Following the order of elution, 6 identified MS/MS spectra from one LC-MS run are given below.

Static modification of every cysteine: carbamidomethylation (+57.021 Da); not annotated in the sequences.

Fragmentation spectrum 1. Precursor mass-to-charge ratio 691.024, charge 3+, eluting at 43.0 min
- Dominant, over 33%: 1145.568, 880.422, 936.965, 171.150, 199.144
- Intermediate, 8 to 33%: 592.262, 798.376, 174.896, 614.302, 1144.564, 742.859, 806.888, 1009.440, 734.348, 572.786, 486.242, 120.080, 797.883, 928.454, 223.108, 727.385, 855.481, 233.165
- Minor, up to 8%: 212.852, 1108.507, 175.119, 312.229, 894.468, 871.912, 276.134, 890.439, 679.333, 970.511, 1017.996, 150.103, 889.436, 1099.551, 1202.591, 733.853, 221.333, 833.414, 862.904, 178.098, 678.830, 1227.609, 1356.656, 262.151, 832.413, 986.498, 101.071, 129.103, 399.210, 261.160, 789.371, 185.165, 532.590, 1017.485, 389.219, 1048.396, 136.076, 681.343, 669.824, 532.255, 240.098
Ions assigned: 101.071 [Q immonium]; 120.080 [F immonium]; 171.150 [a2]; 175.119 [y1]; 199.144 [b2]; 233.165 [internal IF-28]; 261.160 [internal IF]; 262.151 [y2]; 276.134 [internal FQ]; 312.229 [b3]; 389.219 [internal IFQ]; 399.210 [y3]; 486.242 [y4]; 614.302 [y5]; 669.824 [y11-18(2+)]; 678.830 [y11(2+)]; 679.333 [y11(2+)+i]; 727.385 [y6]; 733.853 [y12-18(2+)]; 734.348 [y12-17(2+)]; 742.859 [y12(2+)]; 797.883 [y13-18(2+)]; 798.376 [y13-17(2+)]; 806.888 [y13(2+)]; 855.481 [y7]; 871.912 [y14-17(2+)]; 880.422 [y14(2+)]; 928.454 [y15-17(2+)]; 936.965 [y15(2+)]; 970.511 [y8]; 986.498 [y16(2+)]; 1099.551 [y9]; 1227.609 [y10]; 1356.656 [y11]
ID: VVIFQQEQEN[Deamidated]KIQSHSR
Confidence: very strong, 99%
Modifications: deamidation on N10; From protein: Serine/threonine-protein phosphatase 2A 55 kDa regulatory subunit B alpha isoform (PPP2R2A, P63151); Measured neutral mass: 2070.050 Da; Residues the ladder does not order: none

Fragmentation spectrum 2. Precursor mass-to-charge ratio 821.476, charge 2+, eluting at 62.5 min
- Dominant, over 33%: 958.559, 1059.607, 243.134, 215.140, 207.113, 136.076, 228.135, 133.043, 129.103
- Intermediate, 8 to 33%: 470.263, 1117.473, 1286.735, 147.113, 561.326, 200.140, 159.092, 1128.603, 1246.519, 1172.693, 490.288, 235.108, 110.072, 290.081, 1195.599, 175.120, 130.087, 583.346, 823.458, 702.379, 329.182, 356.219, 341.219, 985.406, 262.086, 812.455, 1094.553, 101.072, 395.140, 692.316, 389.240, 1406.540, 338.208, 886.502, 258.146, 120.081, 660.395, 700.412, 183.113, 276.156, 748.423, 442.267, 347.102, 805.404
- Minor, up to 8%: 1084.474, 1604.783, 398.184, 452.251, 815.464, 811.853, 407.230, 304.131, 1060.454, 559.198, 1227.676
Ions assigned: 129.103 [y1-18]; 130.087 [y1-17]; 147.113 [y1]; 215.140 [a2]; 243.134 [b2]; 258.146 [internal LGS]; 329.182 [internal NIT]; 338.208 [b3-18]; 341.219 [internal IIN]; 356.219 [b3]; 442.267 [a4]; 452.251 [b4-18]; 470.263 [b4]; 583.346 [b5]; 700.412 [y13(2+)]; 748.423 [y7]; 958.559 [y9]; 1059.607 [y10]; 1172.693 [y11]; 1286.735 [y12]
ID: EIINITPLGSSELKK
Confidence: very strong, 99%
Modifications: none; From protein: IQ calmodulin-binding motif-containing protein 1 (IQCB1, Q15051); Measured neutral mass: 1640.937 Da; Residues the ladder does not order: E1-I2, P7-L8, G9-K14

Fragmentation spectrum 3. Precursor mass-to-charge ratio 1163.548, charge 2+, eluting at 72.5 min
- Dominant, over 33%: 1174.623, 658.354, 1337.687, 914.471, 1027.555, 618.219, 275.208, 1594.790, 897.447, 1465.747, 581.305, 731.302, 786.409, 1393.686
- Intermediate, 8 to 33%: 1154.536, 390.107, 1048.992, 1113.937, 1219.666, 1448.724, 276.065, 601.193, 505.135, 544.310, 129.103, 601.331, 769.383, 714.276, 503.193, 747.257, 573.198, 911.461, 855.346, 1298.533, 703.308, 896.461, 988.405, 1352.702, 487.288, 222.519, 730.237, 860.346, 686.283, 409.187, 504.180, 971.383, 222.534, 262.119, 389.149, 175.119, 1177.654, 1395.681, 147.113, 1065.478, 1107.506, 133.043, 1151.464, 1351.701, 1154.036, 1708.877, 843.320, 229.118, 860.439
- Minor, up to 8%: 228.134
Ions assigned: 129.103 [y1-18]; 133.043 [C(cam) immonium]; 147.113 [y1]; 228.134 [internal NL]; 229.118 [b2]; 275.208 [y2]; 276.065 [internal DC]; 389.149 [b3]; 390.107 [internal CDN]; 487.288 [y4]; 503.193 [internal CDNL]; 504.180 [b4]; 505.135 [internal DCDN]; 544.310 [y5]; 601.193 [b5-17]; 601.331 [y6]; 618.219 [b5]; 658.354 [y7]; 703.308 [a6]; 714.276 [b6-17]; 731.302 [b6]; 769.383 [y8-17]; 786.409 [y8]; 843.320 [b7-17]; 860.346 [b7]; 896.461 [y9-18]; 897.447 [y9-17]; 911.461 [y16(2+)]; 914.471 [y9]; 971.383 [b8-17]; 988.405 [b8]; 1027.555 [y10]; 1048.992 [y18(2+)]; 1151.464 [b9]; 1154.036 [precursor-18(2+)]; 1154.536 [precursor-17(2+)]; 1174.623 [y11]; 1298.533 [b10]; 1337.687 [y12]; 1448.724 [y13-17]; 1465.747 [y13]; 1594.790 [y14]
ID: IDCDNLEQYFIQQGGGPDKK picked at isotope +1
Confidence: strong, 90%
Modifications: only the fixed ones; From protein: ATP-dependent RNA helicase DDX1 (DDX1, Q92499); Measured neutral mass: 2325.081 Da (M+1 peak); Residues the ladder does not order: I1-D2, P17-D18

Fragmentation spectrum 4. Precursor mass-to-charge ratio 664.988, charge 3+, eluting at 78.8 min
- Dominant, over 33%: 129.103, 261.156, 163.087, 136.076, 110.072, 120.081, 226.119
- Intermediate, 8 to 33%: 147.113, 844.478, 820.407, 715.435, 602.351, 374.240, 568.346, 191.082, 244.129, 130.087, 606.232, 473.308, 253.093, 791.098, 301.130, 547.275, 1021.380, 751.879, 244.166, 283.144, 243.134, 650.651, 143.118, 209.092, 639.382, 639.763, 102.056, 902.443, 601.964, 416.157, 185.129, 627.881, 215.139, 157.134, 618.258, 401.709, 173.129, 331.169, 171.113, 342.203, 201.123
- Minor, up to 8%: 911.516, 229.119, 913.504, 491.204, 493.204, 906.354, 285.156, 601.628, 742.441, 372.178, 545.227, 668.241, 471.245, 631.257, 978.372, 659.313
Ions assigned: 102.056 [E immonium]; 110.072 [H immonium]; 120.081 [F immonium]; 129.103 [y1-18]; 130.087 [y1-17]; 136.076 [Y immonium]; 147.113 [y1]; 163.087 [a1]; 191.082 [b1]; 201.123 [internal EV-28]; 215.139 [internal EI-28]; 229.119 [internal EV]; 243.134 [internal EI]; 244.129 [y2-17]; 253.093 [internal HD]; 261.156 [y2]; 301.130 [internal YH]; 342.203 [internal IEV]; 372.178 [internal EIE]; 374.240 [y3]; 416.157 [internal YHD]; 471.245 [internal EIEV]; 473.308 [y4]; 491.204 [b3]; 547.275 [y13(3+)]; 601.628 [y14(3+)]; 601.964 [y14(3+)+i]; 602.351 [y5]; 606.232 [b4]; 639.763 [b9(2+)]; 659.313 [precursor-17(3+)]; 715.435 [y6]; 751.879 [y12(2+)]; 820.407 [y13(2+)]; 844.478 [y7]; 906.354 [b6]; 1021.380 [b7]
ID: [Carbamyl]-FYHDWNDKEIEVLNK
Confidence: very strong, 99%
Modifications: carbamylation on the N-terminus; From protein: Obg-like ATPase 1 (OLA1, Q9NTK5); Measured neutral mass: 1991.942 Da; Residues the ladder does not order: W5-N6

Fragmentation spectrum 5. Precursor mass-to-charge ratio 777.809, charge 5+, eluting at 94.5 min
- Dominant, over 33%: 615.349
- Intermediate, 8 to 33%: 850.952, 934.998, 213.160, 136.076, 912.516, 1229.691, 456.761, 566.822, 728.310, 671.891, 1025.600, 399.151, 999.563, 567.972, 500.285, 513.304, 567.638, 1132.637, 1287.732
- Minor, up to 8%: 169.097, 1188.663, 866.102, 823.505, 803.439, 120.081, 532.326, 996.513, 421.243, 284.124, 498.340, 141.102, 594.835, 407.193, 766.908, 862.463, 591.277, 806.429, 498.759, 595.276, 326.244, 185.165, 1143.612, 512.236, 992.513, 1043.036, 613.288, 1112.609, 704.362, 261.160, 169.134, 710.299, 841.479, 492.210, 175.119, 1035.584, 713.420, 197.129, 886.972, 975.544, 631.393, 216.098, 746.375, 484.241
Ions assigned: 120.081 [F immonium]; 136.076 [Y immonium]; 175.119 [y1]; 284.124 [internal PAD]; 399.151 [internal PADD]; 512.236 [internal PADDL]; 567.638 [y16(3+)]; 567.972 [y16(3+)+i]; 613.288 [internal PADDLT]; 766.908 [y14(2+)]; 850.952 [y16(2+)]; 862.463 [y8]; 866.102 [y25(3+)]; 934.998 [y18(2+)]; 975.544 [y9]; 992.513 [y19(2+)]; 1043.036 [y20(2+)]; 1112.609 [y10]
ID: [Acetyl]-KGSITSVQAIYVPADDLTDPAPATTFAHLDATTVLSR
Confidence: strong, 85%
Other possibilities: other [very weak, 15%]
Modifications: acetylation on the N-terminus; From protein: ATP synthase F(1) complex subunit beta, mitochondrial (ATP5F1B, P06576); Measured neutral mass: 3884.009 Da; Residues the ladder does not order: K1-V12, P13-L17, P20-A21, P22-A23, T24-A27, D30-S36
Probably mixed in: LVLPPPDPLDLPLR [z=2] - 213.160 [b2]; 326.244 [b3]; 498.340 [y4]; 823.505 [y7]; 1035.584 [y9]; 1132.637 [y10]; 1229.691 [y11]

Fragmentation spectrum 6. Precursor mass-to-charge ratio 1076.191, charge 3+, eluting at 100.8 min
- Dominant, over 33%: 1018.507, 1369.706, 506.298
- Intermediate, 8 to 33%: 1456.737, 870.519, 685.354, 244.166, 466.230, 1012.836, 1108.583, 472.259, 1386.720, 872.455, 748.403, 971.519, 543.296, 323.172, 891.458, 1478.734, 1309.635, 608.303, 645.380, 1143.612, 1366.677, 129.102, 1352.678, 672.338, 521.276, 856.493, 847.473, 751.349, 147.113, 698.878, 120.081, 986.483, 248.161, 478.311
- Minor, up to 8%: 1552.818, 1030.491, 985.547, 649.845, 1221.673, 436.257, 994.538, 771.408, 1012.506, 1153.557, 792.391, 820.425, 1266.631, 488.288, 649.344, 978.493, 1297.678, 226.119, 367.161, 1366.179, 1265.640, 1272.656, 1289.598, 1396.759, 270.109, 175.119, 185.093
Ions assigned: 120.081 [F immonium]; 129.102 [y1-18]; 147.113 [y1]; 248.161 [y2]; 270.109 [b3]; 367.161 [b4]; 521.276 [y4]; 608.303 [b6]; 748.403 [y6]; 820.425 [y14(2+)]; 847.473 [y7]; 994.538 [y8]; 1018.507 [y26(3+)]; 1108.583 [y9]; 1221.673 [y10]; 1309.635 [y22(2+)]; 1366.179 [y23(2+)]; 1366.677 [y23(2+)+i]; 1478.734 [y25(2+)]; 1552.818 [y13]
ID: GDPPQLSNSEEREFSPSFINFVNLCLTK picked at isotope +1
Confidence: strong, 90%
Modifications: only the fixed ones; From protein: Dual specificity mitogen-activated protein kinase kinase 4 (MAP2K4, P45985); Measured neutral mass: 3225.551 Da (M+1 peak); Residues the ladder does not order: G1-D2, S7-F14, P16-F18, N23-L24, C25-L26

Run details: Organism: Homo sapiens. Sample conditions: material: bladder tissue; method: LC-MS/MS, Q Exactive HF. Proteins were subjected to digestion with trypsin. Ion dissociation was performed by HCD.